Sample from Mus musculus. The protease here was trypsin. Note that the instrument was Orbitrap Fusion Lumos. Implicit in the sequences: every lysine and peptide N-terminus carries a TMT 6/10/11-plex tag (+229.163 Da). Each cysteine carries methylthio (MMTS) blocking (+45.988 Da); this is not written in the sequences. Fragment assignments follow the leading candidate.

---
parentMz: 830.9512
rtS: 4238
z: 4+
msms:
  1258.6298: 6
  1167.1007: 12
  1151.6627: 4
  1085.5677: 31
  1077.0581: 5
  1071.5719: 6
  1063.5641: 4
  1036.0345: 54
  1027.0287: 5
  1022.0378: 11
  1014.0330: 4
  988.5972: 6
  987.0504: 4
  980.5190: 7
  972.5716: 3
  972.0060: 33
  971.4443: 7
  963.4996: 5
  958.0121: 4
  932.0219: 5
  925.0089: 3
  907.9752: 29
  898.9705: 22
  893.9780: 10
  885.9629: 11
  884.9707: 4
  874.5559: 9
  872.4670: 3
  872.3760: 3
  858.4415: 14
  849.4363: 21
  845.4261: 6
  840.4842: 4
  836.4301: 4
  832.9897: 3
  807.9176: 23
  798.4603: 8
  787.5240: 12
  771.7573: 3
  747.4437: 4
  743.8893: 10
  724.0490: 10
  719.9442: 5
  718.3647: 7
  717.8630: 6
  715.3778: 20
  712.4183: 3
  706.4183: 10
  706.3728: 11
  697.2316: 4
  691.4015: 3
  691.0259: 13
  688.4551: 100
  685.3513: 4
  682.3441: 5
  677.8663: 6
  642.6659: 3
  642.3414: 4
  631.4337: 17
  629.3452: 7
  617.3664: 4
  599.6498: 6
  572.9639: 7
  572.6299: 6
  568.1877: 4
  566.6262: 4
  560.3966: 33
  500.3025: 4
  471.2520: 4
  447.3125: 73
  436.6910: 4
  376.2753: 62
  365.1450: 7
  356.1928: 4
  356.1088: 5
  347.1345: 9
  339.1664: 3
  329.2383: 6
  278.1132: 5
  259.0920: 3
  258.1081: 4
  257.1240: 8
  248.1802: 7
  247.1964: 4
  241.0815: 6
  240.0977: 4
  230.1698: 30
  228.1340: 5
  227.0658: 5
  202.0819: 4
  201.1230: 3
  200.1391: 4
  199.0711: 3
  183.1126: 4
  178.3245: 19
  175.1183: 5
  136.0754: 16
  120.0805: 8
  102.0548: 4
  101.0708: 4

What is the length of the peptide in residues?
A total of 24 residues.

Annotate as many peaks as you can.
- imm(Q), 101.0708
- imm(E), 102.0548
- imm(Y), 136.0754
- int VT-H2O, 183.1126
- int VQ-CO, 200.1391
- int VT, 201.1230
- int NS, 202.0819
- int VQ, 228.1340
- tag ion, 230.1698
- int QQ, 257.1240
- int YN, 278.1132
- b1, 329.2383
- int YNS-H2O, 347.1345
- int VQQ, 356.1928
- int YNS, 365.1450
- y1, 376.2753
- y2, 447.3125
- b3, 500.3025
- y3, 560.3966
- b4, 629.3452
- y4, 631.4337
- y5, 688.4551
- b8-H2O 2+, 706.3728
- b8 2+, 715.3778
- b9 2+, 743.8893
- y6, 787.5240
- b10 2+, 807.9176
- b11-H2O 2+, 849.4363
- b11 2+, 858.4415
- b5, 872.3760
- y7, 874.5559
- b12-H2O 2+, 898.9705
- b12 2+, 907.9752
- b13-NH3 2+, 963.4996
- b6, 971.4443
- b13 2+, 972.0060
- y8, 988.5972
- b14-H2O 2+, 1027.0287
- b14 2+, 1036.0345
- b15-NH3 2+, 1077.0581
- b15 2+, 1085.5677
- y9, 1151.6627
- b16 2+, 1167.1007
- b18-H2O 2+, 1258.6298

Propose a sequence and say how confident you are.
1. VGNEY[+79.9663]VTKGQTVQQVYNSVGALAK | near certain

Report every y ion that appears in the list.
y1, y2, y3, y4, y5, y6, y7, y8 and y9.

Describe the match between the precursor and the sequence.
Error -0.9 ppm vs. calculated m/z 830.9519.